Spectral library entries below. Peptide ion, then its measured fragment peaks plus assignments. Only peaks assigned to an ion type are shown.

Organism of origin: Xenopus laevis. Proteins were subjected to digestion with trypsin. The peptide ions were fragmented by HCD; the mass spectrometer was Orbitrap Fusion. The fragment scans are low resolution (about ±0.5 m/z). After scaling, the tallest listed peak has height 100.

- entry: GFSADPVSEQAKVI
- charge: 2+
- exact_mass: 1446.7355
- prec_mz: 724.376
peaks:
177.1 [79] a2 / 205.1 [51] b2 / 231.1 [23] y2 / 274.1 [100] b3-H2O / 292.1 [41] b3
345.1 [34] b4-H2O / 359.2 [18] y3 / 412.2 [16] y4-H2O / 430.3 [16] y4 / 460.1 [20] b5-H2O
478.2 [20] b5 / 485.8 [27] y9++ / 547.2 [8] a6 / 558.3 [9] y5 / 656.3 [13] b7-H2O
674.3 [10] b7 / 774.4 [30] y7 / 775.4 [18] y7 M+1 / 970.5 [84] y9 / 971.5 [58] y9 M+1
1085.5 [28] y10 / 1086.5 [16] y10 M+1 / 1089.5 [9] b11 / 1156.5 [9] y11 / 1157.5 [7] y11 M+1
1243.6 [12] y12 / 1244.5 [9] y12 M+1
Chance of being right: 99%

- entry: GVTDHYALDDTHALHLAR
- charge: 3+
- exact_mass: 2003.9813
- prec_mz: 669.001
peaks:
129.1 [100] a2 / 136.1 [36] imm(Y) / 157.1 [37] b2 / 175.1 [56] y1 / 341.0 [29] y6++ or y3-H2O
359.0 [66] y3 / 409.2 [60] y7++ / 496.3 [46] y4 / 609.3 [73] y5 / 680.3 [70] y6
744.2 [47] b7 / 748.4 [44] y13++ / 817.1 [64] y14++ / 857.5 [27] b8 / 918.4 [24] y8
925.0 [34] y16++ / 1033.4 [18] y9 / 1087.5 [17] b10 / 1188.5 [31] b11 / 1189.4 [17] b11 M+1
1261.7 [17] y11
Chance of being right: 99%

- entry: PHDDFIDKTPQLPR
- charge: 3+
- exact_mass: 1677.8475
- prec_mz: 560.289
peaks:
207.1 [21] a2 / 235.1 [55] b2 / 272.1 [14] y2 / 305.8 [46] y5++ / 350.2 [10] b3
356.4 [10] y6++ / 385.3 [15] y3 / 495.3 [11] y4-H2O / 513.2 [20] y4 / 610.3 [100] y5
611.3 [53] y5 M+1 / 711.4 [27] y6 / 712.4 [14] y6 M+1 / 723.1 [19] y12++ / 725.3 [18] b6
791.5 [13] y13++ / 839.5 [10] y7 / 840.4 [17] b7 / 841.3 [6] b7 M+1 / 936.5 [5] y8-H2O
954.5 [10] y8 / 955.4 [5] y8 M+1 / 968.4 [5] b8 / 1067.7 [3] y9
Chance of being right: 99%

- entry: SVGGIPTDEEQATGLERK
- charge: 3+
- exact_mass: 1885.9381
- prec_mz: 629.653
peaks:
129.1 [13] y1-H2O / 147.1 [7] y1 / 159.1 [74] a2 / 187.1 [15] b2 / 226.1 [6] b3-H2O
244.1 [7] b3 / 301.1 [11] b4 / 386.1 [9] a5 / 545.2 [3] y4 / 571.9 [6] y10-H2O++
602.3 [8] y5 / 638.4 [6] y11++ / 689.0 [11] y12++ / 728.6 [11] b15++ or y13-H2O++ / 737.6 [100] y13++
774.4 [7] y7 / 851.1 [17] y16++ / 902.5 [9] y8 / 1031.4 [6] y9 / 1160.5 [5] y10
1275.6 [4] y11 / 1376.7 [4] y12 / 1473.8 [7] y13
Chance of being right: 99%